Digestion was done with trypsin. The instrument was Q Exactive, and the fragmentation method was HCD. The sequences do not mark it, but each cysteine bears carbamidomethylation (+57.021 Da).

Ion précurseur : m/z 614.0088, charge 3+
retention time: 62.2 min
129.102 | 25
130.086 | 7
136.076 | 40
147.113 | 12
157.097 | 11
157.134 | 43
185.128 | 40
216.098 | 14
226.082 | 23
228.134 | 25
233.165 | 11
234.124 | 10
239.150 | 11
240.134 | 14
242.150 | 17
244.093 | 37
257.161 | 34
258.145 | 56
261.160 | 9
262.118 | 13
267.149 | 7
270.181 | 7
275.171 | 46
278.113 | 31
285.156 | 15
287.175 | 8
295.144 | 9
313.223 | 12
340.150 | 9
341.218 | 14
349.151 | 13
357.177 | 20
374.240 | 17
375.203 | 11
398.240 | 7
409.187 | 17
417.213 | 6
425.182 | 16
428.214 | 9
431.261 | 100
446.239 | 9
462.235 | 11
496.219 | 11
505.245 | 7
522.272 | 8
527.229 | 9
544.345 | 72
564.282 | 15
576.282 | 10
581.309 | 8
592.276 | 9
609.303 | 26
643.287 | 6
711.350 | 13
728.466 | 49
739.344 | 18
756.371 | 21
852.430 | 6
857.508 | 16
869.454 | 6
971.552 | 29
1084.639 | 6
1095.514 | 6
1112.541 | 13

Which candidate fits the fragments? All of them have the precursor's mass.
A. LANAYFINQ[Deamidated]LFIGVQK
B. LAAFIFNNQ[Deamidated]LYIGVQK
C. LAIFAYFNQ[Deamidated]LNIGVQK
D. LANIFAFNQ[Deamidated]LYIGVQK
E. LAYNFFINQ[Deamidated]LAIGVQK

Answer: E

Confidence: 0.95
Explained peaks: 147.11 y1 +K; 275.17 y2 +Q; 374.24 y3 +V; 431.26 y4 +G; 544.35 y5 +I; 728.47 y7 +LA; 857.51 y8 +Q[Deamidated]; 971.55 y9 +N; 1084.64 y10 +I; 185.13 b2 +LA; 462.24 b4 +YN; 609.30 b5 +F; 756.37 b6 +F; 869.45 b7 +I; 1112.54 b9 +NQ[Deamidated]; 129.10 y1-H2O; 130.09 y1-NH3; 257.16 y2-H2O; 258.15 y2-NH3; 592.28 b5-NH3; 739.34 b6-NH3; 852.43 b7-NH3; 1095.51 b9-NH3; 157.13 a2; 581.31 a5; 157.10 GV internal; 216.10 NQ[Deamidated]-CO internal; 228.13 IN internal; 233.17 FI-CO internal; 234.12 NF-CO internal; 242.15 AIG internal; 244.09 NQ[Deamidated] internal; 261.16 FI internal; 262.12 NF internal; 267.15 FF-CO internal; 270.18 IGV internal; 278.11 YN internal; 285.16 GVQ internal; 295.14 FF internal; 341.22 AIGV internal; 349.15 AYN internal; 357.18 INQ[Deamidated] internal; 375.20 FIN internal; 398.24 IGVQ internal; 409.19 NFF internal; 425.18 YNF internal; 428.21 NQ[Deamidated]LA internal; 496.22 AYNF internal; 522.27 NFFI internal; 136.08 immonium Y